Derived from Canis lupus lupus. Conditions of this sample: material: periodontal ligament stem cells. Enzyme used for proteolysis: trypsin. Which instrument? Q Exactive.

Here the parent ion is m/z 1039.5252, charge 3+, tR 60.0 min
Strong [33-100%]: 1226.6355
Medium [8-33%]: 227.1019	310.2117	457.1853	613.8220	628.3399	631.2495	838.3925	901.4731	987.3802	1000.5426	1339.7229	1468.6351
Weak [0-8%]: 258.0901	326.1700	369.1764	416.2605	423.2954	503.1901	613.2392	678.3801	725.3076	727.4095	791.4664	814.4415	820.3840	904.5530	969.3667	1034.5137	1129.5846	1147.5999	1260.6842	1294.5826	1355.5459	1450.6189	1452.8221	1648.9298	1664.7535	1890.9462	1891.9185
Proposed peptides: {"SSPC(cam)AQPDGSPGVDLPVIIPEVSSVPDQIR": 0.99}
Modifications: carbamidomethylation on C4
Molecular formula: C134H218N36O47S
Error: +1.3 ppm
Backbone bonds with an ion: 15 of 29
Observed mass: 3115.554 Da
Peak labels:
416.2605  y3 +QIR
628.3399  y5 +PD
727.4095  y6 +V
814.4415  y7 +S
901.4731  y8 +S
1000.5426  y9 +V
1129.5846  y10 +E
1226.6355  y11 +P
613.8220  y11^2
1339.7229  y12 +I
1648.9298  y15 +PVI
503.1901  b5
631.2495  b6 +Q
987.3802  b10
1355.5459  b14
1468.6351  b15 +L
1664.7535  b17 +PV
613.2392  b6-H2O
969.3667  b10-H2O
1450.6189  b15-H2O
227.1019  int PE
258.0901  int PC(cam)
310.2117  int LPV
326.1700  int DLP
369.1764  int PGVD
423.2954  int LPVI
457.1853  int PC(cam)AQ